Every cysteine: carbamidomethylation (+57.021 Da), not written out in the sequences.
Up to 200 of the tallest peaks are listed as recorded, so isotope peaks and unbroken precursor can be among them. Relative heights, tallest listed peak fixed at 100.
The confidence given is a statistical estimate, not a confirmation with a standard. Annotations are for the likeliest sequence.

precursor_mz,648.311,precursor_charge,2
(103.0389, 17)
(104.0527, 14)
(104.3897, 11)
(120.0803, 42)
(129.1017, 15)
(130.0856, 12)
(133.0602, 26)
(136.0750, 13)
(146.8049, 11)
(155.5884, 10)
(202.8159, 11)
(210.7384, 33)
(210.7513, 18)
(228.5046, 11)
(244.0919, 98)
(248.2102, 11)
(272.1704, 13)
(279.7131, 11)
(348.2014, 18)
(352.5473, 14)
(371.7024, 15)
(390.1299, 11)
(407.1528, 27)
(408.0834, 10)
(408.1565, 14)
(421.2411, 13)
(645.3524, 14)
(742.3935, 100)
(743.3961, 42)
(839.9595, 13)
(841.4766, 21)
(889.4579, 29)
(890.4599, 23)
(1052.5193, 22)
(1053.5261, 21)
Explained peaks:
ion	m/z
y5	645.3524
y6 +P	742.3935
y6^2	371.7024
y7 +F	889.4579
y8 +Y	1052.5193
b2 +DQ	244.0919
b3 +Y	407.1528
b3-NH3	390.1299
imm(F)	120.0803
imm(Y)	136.0750
b3 13C	408.1565
y6 13C	743.3961
y7 13C	890.4599
y8 13C	1053.5261
Rank 1: DQYFPGLNWR
Assignment confidence: 90%
Modified residues: none
Calculated monoisotopic mass: 1294.6095 Da
Protein: Deleted in malignant brain tumors 1 protein-like (LOC116287751, A0A6P8HC91)
Position in protein: 994-1003
Order not shown by the fragments: D1-Q2, G6-R10

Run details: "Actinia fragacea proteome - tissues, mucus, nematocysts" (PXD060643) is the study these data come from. Sample organism: Actinia fragacea. Conditions of this sample: extract: SDT buffer protein extract, trypsin digest. Enzyme: trypsin. Data acquired on Q Exactive HF.